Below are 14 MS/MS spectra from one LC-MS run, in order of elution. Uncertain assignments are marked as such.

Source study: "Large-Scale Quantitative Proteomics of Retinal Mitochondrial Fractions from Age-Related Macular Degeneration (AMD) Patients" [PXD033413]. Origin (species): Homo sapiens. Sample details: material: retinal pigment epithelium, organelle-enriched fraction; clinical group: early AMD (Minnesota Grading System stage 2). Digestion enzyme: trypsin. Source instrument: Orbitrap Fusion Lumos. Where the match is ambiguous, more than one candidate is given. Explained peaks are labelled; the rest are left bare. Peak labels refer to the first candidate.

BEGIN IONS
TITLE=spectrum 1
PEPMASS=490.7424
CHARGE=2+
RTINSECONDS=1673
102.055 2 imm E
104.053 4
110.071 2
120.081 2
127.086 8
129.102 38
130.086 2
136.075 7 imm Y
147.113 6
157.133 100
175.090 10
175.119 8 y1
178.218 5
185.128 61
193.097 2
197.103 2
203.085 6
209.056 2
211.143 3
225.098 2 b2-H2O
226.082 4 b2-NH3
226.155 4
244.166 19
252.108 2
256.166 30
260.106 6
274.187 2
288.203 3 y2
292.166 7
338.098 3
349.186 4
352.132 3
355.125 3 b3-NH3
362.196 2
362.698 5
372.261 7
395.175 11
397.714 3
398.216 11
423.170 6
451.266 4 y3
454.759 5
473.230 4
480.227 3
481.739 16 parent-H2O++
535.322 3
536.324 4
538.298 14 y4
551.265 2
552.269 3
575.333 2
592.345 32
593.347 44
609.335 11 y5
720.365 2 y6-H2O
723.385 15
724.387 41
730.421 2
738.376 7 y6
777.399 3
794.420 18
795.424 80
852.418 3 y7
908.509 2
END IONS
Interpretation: QNEASYLR
Match confidence: fairly confident, 90%
Chemical formula: C41H65N13O15
Mass error: -2.1 ppm
Bond coverage: 7 of 7
Protein match: Rab effector MyRIP (MYRIP, Q8NFW9)
Measured neutral mass: 979.470 Da
Further peaks fit a co-eluting peptide: ALAMGYKPK/2 at m/z 489.77, with 147.113 -> y1, 185.128 -> b2, 244.166 -> y2, 256.166 -> b3, 372.261 -> y3, 535.322 -> y4, 592.345 -> y5, 723.385 -> y6, 794.420 -> y7

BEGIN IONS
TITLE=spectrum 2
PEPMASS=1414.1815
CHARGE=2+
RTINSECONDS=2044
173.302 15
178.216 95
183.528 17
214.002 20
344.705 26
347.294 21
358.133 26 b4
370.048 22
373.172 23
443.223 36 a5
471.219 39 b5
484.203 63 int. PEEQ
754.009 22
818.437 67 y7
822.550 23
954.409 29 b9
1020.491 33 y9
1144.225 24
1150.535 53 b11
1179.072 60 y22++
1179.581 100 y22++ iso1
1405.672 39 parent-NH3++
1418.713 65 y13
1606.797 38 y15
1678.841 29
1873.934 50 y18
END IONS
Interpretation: AGDNIPEEQPVASTPTTVSDGENKKDK
Match confidence: fairly confident, 90%
Chemical formula: C117H191N33O48
Mass error: -1.2 ppm
Bond coverage: 8 of 26
Protein match: Thioredoxin-related transmembrane protein 2 (TMX2, Q9Y320)
Measured neutral mass: 2826.348 Da

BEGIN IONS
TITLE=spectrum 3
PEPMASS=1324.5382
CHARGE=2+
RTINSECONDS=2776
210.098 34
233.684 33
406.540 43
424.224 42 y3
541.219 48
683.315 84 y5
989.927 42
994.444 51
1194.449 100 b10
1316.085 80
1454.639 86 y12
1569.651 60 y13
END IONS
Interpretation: TC(cam)GDIDEC(cam)KDPDAC(cam)SQIC(cam)VNYK
Match confidence: tentative, 60%
Measured neutral mass: 2647.062 Da

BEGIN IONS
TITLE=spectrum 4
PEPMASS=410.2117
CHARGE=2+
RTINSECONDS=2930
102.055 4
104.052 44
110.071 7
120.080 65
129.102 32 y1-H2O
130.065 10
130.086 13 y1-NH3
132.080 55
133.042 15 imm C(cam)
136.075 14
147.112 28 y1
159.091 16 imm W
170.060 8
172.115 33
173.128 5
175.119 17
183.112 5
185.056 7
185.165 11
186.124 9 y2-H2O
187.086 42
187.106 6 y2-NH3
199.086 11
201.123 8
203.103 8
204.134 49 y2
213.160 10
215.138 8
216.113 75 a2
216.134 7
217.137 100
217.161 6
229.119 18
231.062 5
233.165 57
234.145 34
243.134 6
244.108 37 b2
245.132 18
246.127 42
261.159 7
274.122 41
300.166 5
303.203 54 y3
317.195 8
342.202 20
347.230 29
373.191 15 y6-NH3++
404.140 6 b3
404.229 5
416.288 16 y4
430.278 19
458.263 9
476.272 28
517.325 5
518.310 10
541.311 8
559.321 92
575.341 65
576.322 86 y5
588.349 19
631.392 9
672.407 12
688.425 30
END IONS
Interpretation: GWC(cam)IVGK
Match confidence: confident, 99%
Chemical formula: C37H58N10O9S
Mass error: -2.5 ppm
Bond coverage: 5 of 6
Measured neutral mass: 818.409 Da

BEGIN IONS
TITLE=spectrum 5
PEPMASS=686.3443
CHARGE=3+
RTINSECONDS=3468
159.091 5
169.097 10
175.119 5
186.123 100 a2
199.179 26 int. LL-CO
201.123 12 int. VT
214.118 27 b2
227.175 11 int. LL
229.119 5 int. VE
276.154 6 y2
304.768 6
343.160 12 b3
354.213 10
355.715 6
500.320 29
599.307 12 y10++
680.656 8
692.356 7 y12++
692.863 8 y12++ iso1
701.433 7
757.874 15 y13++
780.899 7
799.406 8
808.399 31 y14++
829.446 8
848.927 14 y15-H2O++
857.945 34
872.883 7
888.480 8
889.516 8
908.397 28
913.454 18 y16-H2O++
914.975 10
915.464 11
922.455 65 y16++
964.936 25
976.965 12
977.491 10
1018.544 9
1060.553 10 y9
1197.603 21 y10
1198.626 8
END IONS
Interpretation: NVEVTMSVHDEEGKLLEK
Match confidence: fairly confident, 90%
Chemical formula: C87H145N23O32S
Mass error: -1.7 ppm
Bond coverage: 8 of 17
Protein match: Dedicator of cytokinesis protein 5 (DOCK5, Q9H7D0)
Measured neutral mass: 2056.011 Da

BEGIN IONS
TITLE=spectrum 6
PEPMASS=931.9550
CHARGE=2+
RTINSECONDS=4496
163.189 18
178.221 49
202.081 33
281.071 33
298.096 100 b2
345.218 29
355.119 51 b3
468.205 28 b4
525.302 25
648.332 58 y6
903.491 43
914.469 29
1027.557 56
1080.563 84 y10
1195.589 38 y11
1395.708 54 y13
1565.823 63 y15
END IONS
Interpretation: C(cam)HGLSIDGYVLPSSTTR
Match confidence: fairly confident, 90%
Chemical formula: C79H127N23O27S
Mass error: -2.0 ppm
Bond coverage: 6 of 16
Protein match: Phosphorylase b kinase regulatory subunit alpha, liver isoform (PHKA2, P46019)
Measured neutral mass: 1861.895 Da

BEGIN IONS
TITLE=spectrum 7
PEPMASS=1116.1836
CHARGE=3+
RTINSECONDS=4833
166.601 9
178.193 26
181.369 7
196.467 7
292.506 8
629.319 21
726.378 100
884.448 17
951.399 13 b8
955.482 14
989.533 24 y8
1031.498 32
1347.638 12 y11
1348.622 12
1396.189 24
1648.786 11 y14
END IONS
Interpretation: RC(cam)SVTSMESTVSSGTQTTVQDDPEQFEVIK
Match confidence: tentative, 60%
Measured neutral mass: 3345.529 Da

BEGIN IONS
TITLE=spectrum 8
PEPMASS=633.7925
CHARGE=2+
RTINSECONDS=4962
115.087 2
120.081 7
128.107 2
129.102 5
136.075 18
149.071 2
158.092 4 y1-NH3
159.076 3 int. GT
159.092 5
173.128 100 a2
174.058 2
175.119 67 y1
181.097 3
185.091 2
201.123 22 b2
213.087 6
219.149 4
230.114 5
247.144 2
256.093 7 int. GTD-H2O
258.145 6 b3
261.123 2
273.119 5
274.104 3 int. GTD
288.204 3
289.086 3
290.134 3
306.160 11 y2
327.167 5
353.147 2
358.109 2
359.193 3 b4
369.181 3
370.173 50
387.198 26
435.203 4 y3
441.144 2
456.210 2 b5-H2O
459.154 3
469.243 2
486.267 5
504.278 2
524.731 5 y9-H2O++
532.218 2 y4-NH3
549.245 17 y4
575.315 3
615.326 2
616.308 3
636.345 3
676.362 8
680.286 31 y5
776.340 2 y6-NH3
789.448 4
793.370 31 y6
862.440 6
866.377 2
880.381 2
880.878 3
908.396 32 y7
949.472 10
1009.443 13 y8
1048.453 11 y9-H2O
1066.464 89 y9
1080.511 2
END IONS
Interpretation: SLGTDLMNEMR
Match confidence: confident, 99%
Chemical formula: C50H87N15O19S2
Mass error: -3.1 ppm
Bond coverage: 9 of 10
Protein match: Integrin beta-1 (ITGB1, P05556)
Measured neutral mass: 1265.570 Da
Further peaks fit a co-eluting peptide: WMSPESINFR/2 at m/z 633.80, with 636.345 -> y5, 862.440 -> y7, 949.472 -> y8, 1080.511 -> y9

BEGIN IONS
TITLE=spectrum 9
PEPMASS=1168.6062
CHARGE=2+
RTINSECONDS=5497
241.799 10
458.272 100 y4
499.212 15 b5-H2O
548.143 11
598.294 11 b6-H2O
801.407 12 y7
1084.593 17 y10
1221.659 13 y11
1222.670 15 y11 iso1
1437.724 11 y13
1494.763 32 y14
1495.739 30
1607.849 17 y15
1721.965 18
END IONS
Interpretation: TEQGTVLIGSEHGLIEVDPVSR
Match confidence: fairly confident, 90%
Chemical formula: C100H166N28O36
Mass error: -1.8 ppm
Bond coverage: 7 of 21
Protein match: Elongator complex protein 1 (ELP1, O95163)
Measured neutral mass: 2335.198 Da

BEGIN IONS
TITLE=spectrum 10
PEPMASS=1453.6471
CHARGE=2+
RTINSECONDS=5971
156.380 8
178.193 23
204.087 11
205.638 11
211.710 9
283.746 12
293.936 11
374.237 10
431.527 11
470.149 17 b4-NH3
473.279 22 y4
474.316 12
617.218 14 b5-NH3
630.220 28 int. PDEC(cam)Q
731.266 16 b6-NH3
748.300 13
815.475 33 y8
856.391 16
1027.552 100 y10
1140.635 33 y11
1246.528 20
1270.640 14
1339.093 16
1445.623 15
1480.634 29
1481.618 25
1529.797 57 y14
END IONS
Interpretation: QENDFNPDEC(cam)QPYELPDGSVVINAR
Match confidence: fairly confident, 90%
Chemical formula: C123H184N34O46S
Mass error: -1.0 ppm
Bond coverage: 5 of 24
Protein match: Sialidase-1 (NEU1, Q99519)
Measured neutral mass: 2905.280 Da

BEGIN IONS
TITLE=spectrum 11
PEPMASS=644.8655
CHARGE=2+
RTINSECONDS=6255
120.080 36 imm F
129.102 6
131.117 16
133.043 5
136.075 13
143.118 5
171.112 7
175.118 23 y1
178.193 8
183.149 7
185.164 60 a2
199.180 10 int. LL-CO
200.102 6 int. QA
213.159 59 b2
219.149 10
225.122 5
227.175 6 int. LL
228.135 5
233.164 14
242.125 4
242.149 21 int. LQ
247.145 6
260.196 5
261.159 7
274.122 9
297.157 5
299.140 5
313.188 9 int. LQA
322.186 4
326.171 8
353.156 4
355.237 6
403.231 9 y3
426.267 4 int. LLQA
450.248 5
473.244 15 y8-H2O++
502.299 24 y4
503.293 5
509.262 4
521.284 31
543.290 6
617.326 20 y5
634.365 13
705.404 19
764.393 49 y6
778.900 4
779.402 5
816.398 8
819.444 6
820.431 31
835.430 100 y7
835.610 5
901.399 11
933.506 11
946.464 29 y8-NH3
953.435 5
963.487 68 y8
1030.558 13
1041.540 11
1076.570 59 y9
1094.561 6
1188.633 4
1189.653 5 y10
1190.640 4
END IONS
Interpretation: VLLQAFDVVER
Match confidence: confident, 99%
Chemical formula: C59H97N15O17
Mass error: -1.7 ppm
Bond coverage: 9 of 10
Protein match: TGF-beta-activated kinase 1 and MAP3K7-binding protein 1 (TAB1, Q15750)
Measured neutral mass: 1287.716 Da

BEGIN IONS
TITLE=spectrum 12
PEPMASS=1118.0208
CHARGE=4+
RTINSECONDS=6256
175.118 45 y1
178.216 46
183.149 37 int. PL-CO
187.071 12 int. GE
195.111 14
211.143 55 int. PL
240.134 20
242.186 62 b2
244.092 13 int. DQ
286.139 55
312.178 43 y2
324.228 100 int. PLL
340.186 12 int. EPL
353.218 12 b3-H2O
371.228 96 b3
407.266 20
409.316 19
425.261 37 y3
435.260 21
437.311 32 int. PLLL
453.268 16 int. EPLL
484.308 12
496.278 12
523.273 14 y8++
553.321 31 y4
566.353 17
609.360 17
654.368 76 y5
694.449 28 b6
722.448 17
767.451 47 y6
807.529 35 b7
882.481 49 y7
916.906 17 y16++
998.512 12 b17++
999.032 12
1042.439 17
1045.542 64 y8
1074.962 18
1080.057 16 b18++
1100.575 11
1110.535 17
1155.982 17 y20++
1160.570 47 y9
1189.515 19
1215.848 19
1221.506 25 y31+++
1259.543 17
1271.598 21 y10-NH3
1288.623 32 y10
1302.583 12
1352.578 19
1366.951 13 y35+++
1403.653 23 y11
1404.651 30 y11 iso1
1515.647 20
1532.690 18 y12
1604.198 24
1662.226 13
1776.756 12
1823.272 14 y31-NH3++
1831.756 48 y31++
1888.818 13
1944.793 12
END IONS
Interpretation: IKEPLLLPEDDTRDNVFYYGEEGGGEEDQDYDITQLHR
Match confidence: confident, 99%
Chemical formula: C195H290N50O71
Mass error: -1.7 ppm
Bond coverage: 19 of 37
Protein match: Cadherin-3 (CDH3, P22223)
Measured neutral mass: 4468.054 Da

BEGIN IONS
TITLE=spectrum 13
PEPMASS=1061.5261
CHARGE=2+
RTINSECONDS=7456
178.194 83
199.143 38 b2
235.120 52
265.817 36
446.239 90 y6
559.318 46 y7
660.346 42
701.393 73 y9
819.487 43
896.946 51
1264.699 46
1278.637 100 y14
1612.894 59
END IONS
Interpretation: VVADLSC(cam)VGDEYIAALGGAGGK
Match confidence: tentative, 60%
Measured neutral mass: 2121.038 Da

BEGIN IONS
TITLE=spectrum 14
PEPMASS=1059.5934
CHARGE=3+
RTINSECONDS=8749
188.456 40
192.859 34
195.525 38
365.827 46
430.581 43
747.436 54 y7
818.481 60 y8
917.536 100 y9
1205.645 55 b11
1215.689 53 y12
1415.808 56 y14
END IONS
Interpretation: TPC(cam)HLLVLSLALADSGISLNALVAATSSLLR
Match confidence: tentative, 60%
Measured neutral mass: 3175.758 Da